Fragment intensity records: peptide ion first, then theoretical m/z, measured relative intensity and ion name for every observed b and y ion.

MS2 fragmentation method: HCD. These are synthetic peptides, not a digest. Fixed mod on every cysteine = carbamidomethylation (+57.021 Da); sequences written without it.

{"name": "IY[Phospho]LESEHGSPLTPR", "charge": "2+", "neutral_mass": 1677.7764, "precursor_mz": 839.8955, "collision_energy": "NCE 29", "masses": [272.172,727.410,864.469,661.839,583.356,357.121,1080.543,1096.435,373.219,783.353,1009.403,952.381,470.205,599.248,993.511,670.388,1209.586,1306.572,175.119,815.322,1322.670,540.775], "heights": [100,99,88,75,73,71,63,50,39,37,37,35,34,31,31,29,27,16,14,13,10,8], "ion": ["y2","y7","y8","y12++","y5","b2","y10","b9","y3","y13++","b8","b7","b3","b4","y9","y6","y11","b11","y1","b6","y12","y10++"]}

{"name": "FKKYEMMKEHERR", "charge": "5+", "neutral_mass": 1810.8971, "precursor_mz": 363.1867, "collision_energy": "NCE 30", "masses": [363.686,427.733,175.119,493.253,299.164,623.295,558.774,704.827,331.220,512.919,372.852,166.114,329.171,199.779,276.171,470.220,230.635,597.322], "heights": [100,96,81,71,63,42,35,29,23,16,15,14,7,6,6,6,5,5], "ion": ["y5++","y6++","y1","y7++","y4++","y9++","y8++","y10++","y2","y11+++","y8+++","y2++","y7+++","y4+++","b2","y10+++","y3++","y4"]}

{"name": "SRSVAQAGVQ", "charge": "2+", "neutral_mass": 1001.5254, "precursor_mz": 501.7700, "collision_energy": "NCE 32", "masses": [147.076,757.395,856.464,629.337,700.374,246.145,501.278,672.367,315.172,350.690,379.201,374.203,430.241], "heights": [100,94,57,22,17,14,14,14,5,5,5,4,3], "ion": ["y1","b8","b9","b6","b7","y2","b5","y7","b6++","b7++","b8++","y4","b4"]}

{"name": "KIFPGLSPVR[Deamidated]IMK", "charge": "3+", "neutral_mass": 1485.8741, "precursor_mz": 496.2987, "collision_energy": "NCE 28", "masses": [744.444,656.413,372.725,543.329,831.476,416.241,743.445,147.113,647.391,389.255,391.237,548.323,372.226,278.153,470.287], "heights": [100,86,67,58,23,21,21,17,14,12,12,12,11,9,9], "ion": ["y6","b6","y6++","b5","y7","y7++","b7","y1","y5","b3","y3","y4","b7++","y2","b9++"]}

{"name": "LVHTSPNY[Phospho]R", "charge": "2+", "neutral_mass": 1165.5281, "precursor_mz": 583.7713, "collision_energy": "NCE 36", "masses": [817.324,716.276,629.244,477.695,350.219,954.383,175.119,451.266,213.160,527.229,315.126,418.149,532.192], "heights": [100,79,54,48,33,17,13,4,2,2,1,1,1], "ion": ["y6","y5","y4","y7++","b3","y7","y1","b4","b2","y8++","y4++","y2","y3"]}

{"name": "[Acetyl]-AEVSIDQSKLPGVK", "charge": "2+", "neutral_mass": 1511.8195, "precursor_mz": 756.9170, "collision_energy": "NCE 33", "masses": [400.255,243.098,971.552,342.166,147.113,1171.668,429.198,586.338,513.340,486.280,728.466,1084.636,856.525,635.872,1113.579,542.822,303.203,246.181,641.434], "heights": [100,95,57,47,46,42,30,24,22,21,19,17,15,14,12,11,9,8,6], "ion": ["y4","b2","y9","b3","y1","y11","b4","y11++","y5","y9++","y7","y10","y8","y12++","b10","y10++","y3","y2","y6"]}